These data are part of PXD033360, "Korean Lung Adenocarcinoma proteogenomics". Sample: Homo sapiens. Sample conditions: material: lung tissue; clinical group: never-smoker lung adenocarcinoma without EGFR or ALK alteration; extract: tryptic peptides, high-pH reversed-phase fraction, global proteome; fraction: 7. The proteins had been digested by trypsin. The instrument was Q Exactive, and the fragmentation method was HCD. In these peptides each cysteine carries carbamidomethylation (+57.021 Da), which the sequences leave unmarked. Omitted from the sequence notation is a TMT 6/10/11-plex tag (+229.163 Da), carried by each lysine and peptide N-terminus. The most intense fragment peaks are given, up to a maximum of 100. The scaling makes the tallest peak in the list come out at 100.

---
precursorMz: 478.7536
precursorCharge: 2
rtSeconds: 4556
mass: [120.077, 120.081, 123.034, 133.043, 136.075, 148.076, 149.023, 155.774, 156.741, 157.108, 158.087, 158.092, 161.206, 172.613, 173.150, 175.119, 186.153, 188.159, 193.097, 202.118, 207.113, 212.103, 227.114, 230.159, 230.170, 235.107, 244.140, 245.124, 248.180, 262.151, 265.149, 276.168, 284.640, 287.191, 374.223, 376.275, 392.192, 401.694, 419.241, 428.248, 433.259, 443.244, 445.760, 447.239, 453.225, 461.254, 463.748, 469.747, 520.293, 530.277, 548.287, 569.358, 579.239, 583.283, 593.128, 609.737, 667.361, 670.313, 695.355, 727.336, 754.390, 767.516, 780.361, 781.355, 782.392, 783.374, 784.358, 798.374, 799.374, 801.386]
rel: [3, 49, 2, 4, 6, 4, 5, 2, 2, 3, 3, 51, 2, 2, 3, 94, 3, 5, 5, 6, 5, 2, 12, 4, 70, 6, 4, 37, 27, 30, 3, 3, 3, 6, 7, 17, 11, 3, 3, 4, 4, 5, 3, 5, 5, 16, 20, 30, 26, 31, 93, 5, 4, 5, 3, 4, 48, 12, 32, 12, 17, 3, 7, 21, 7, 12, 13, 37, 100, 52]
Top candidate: SGSSFSR, moderate, 70%; GSSSFSR, very weak, 15%
The order of two neighbouring residues is in doubt.
Measured neutral mass: 955.493 Da
Labelled peaks (best match): 120.081 (Imm-F), 157.108 (y1-H2O), 158.092 (y1-NH3), 175.119 (y1), 207.113 (int(SF-CO)), 230.170 (intact tag), 235.107 (int(SF)), 244.140 (y2-H2O), 245.124 (y2-NH3), 262.151 (y2), 374.223 (b2), 392.192 (y3-NH3), 433.259 (a3), 443.244 (b3-H2O), 461.254 (b3), 469.747 (precursor-H2O++), 520.293 (a4), 530.277 (b4-H2O), 548.287 (b4), 583.283 (y5), 667.361 (a5), 695.355 (b5), 754.390 (a6), 782.392 (b6)